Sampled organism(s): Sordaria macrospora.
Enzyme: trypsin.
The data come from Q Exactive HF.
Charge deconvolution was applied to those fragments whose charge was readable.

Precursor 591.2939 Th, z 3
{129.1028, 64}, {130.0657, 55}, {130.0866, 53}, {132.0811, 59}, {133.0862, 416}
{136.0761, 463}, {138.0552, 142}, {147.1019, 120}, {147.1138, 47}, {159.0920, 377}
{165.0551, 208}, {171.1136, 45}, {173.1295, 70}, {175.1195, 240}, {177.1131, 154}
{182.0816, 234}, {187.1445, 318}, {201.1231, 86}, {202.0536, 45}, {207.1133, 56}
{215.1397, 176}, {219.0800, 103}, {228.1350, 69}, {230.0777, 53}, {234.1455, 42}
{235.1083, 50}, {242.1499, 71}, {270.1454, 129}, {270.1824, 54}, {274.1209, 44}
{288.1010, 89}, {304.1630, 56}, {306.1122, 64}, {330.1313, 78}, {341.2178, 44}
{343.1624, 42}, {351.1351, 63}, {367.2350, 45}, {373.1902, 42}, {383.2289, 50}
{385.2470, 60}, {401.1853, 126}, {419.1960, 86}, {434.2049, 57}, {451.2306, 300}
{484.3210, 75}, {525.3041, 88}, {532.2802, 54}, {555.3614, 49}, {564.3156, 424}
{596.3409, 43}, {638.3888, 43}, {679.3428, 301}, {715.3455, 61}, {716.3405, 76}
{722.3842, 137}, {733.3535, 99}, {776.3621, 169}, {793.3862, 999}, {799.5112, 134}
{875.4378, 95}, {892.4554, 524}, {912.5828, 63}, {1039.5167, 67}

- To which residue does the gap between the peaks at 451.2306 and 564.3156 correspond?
  That is a gap of 113.0850, so it matches leucine or isoleucine (L/I) (residue mass 113.0841).

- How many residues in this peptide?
  15 residues.

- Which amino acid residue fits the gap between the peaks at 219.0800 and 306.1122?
  The gap amounts to 87.0322; the matching residue is serine (S) at residue mass 87.0320.

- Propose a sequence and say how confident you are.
  AM(ox)SILNSFVNDIFER (confidence 99%)

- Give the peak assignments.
  173.1295 is internal-SI-28, 175.1195 is y1, 201.1231 is internal-SI, 207.1133 is internal-SF-28, 219.0800 is b2, 228.1350 is internal-LN, 230.0777 is internal-ND, 235.1083 is internal-SF, 288.1010 is b3-18, 304.1630 is y2, 306.1122 is b3, 341.2178 is internal-ILN, 343.1624 is internal-NDI, 401.1853 is b4-18, 419.1960 is b4, 434.2049 is y3-17, 451.2306 is y3, 532.2802 is b5, 564.3156 is y4, 679.3428 is y5, 715.3455 is b7-18, 733.3535 is b7, 776.3621 is y6-17, 793.3862 is y6, 892.4554 is y7, 1039.5167 is y8

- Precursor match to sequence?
  The calculated m/z equals 591.2943; accordingly, the error equals -0.7 ppm.

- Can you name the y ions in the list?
  y1, y2, y3, y4, y5, y6, y7 and y8.